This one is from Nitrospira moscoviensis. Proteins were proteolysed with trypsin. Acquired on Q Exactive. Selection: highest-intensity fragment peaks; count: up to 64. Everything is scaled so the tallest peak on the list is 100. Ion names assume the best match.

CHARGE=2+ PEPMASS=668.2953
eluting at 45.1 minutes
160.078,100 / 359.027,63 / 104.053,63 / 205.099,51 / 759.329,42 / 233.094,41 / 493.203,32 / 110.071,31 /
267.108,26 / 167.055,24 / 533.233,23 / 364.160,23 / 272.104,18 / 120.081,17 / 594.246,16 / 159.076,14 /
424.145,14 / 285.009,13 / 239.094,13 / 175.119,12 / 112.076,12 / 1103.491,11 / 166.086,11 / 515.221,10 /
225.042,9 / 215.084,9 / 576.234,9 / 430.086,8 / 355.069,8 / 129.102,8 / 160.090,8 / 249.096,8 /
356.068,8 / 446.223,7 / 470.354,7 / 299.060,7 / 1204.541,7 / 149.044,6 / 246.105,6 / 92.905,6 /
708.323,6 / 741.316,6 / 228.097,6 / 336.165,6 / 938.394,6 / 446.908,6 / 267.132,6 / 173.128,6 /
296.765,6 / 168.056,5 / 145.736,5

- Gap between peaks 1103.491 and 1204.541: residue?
  The observed gap, 101.050, agrees with the residue mass of threonine (T), 101.048.

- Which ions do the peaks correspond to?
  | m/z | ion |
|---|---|
| 104.05 | immonium M |
| 110.07 | immonium H |
| 120.08 | immonium F |
| 159.08 | int(TG) |
| 166.09 | y1 |
| 205.10 | a2 |
| 215.08 | b2-18 |
| 228.10 | int(TGS-18) |
| 233.09 | b2 |
| 246.11 | int(TGS) |
| 249.10 | int(EH-18) |
| 267.11 | int(EH) |
| 267.13 | y2 |
| 272.10 | b3-18 |
| 364.16 | int(PEH) |
| 493.20 | int(PEHE) |
| 515.22 | y4-18 |
| 533.23 | y4 |
| 594.25 | int(PEHET) |
| 741.32 | y6-18 |
| 759.33 | y6 |
| 1103.49 | y10 |
| 1204.54 | y11 |

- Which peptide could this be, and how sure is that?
  MTGSSLPEHETF
Estimated confidence: 0.99